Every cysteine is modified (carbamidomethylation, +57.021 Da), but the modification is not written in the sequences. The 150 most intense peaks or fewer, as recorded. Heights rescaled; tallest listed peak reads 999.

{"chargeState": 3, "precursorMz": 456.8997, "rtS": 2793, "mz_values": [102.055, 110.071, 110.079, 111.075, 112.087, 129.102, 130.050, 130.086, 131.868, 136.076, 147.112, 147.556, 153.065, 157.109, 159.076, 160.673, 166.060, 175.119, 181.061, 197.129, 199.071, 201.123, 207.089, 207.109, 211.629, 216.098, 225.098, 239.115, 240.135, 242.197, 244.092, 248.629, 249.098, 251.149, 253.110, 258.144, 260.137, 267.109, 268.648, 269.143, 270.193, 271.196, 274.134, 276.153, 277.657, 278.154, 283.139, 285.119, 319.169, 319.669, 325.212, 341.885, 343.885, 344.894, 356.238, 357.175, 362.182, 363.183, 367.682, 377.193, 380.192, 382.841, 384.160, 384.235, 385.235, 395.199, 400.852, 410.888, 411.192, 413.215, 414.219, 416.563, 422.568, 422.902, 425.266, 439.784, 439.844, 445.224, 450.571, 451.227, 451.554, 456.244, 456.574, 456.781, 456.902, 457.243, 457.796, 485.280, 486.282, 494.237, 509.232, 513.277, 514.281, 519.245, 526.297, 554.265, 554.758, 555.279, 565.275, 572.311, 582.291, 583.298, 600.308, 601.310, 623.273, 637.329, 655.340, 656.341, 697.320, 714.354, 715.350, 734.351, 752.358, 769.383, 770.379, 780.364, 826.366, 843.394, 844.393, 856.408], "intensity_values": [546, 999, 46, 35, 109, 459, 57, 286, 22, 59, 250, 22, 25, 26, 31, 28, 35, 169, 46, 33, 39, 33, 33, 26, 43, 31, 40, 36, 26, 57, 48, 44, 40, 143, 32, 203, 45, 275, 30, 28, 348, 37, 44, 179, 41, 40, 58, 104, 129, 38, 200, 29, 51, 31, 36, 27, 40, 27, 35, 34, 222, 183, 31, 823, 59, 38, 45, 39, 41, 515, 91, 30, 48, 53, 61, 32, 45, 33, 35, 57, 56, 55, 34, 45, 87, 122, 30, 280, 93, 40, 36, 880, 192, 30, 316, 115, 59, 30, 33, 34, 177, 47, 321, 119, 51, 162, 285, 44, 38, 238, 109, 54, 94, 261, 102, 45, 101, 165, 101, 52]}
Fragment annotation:
* 147.112 = y1
* 276.153 = y2
* 413.215 = y3
* 207.109 = y3^2
* 526.297 = y4
* 655.340 = y5
* 769.383 = y6
* 856.408 = y7
* 270.193 = b2
* 384.235 = b3
* 513.277 = b4
* 600.308 = b5
* 714.354 = b6
* 843.394 = b7
* 129.102 = y1-H2O
* 130.086 = y1-NH3
* 258.144 = y2-H2O
* 395.199 = y3-H2O
* 637.329 = y5-H2O
* 319.169 = y5-H2O^2
* 752.358 = y6-NH3
* 248.629 = b4-NH3^2
* 582.291 = b5-H2O
* 697.320 = b6-NH3
* 826.366 = b7-NH3
* 242.197 = a2
* 356.238 = a3
* 485.280 = a4
* 572.311 = a5
* 451.227 = parent-NH3^3
* 456.902 = parent^3
* 216.098 = int NE-CO
* 239.115 = int HE-CO
* 244.092 = int NE
* 249.098 = int HE-H2O
* 251.149 = int LH
* 267.109 = int HE
* 357.175 = int LNE
* 362.182 = int ELH-H2O
* 380.192 = int ELH
* 494.237 = int NELH
* 509.232 = int ELHE
* 102.055 = imm(E)
* 110.071 = imm(H)
* 112.087 = imm(R-NH3)
* 111.075 = imm(H) M+1
* 271.196 = b2 M+1
* 319.669 = y5-H2O^2 M+1
* 385.235 = b3 M+1
* 414.219 = y3 M+1
* 486.282 = a4 M+1
* 514.281 = b4 M+1
* 583.298 = b5-H2O M+1
* 601.310 = b5 M+1
* 656.341 = y5 M+1
* 770.379 = y6 M+1
* 844.393 = b7 M+1
Candidate: RLNESNELHEK
Confidence in the match: 0.99
Monoisotopic mass: 1367.6793 Da | Intensity explained: 77% | Backbone bonds with an ion: 9 of 10 | Source protein: Coiled-coil domain-containing protein 158 (CCDC158, Q5M9N0) | Location: 93-103 | Residues whose order the peaks leave open: R1-L2

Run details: Taxonomy: Homo sapiens. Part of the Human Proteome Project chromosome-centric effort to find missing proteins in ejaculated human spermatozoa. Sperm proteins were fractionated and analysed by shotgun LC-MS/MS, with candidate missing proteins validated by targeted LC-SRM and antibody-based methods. Recorded for this sample: material: ejaculated spermatozoa. Proteins were digested with trypsin. Fragmented using HCD.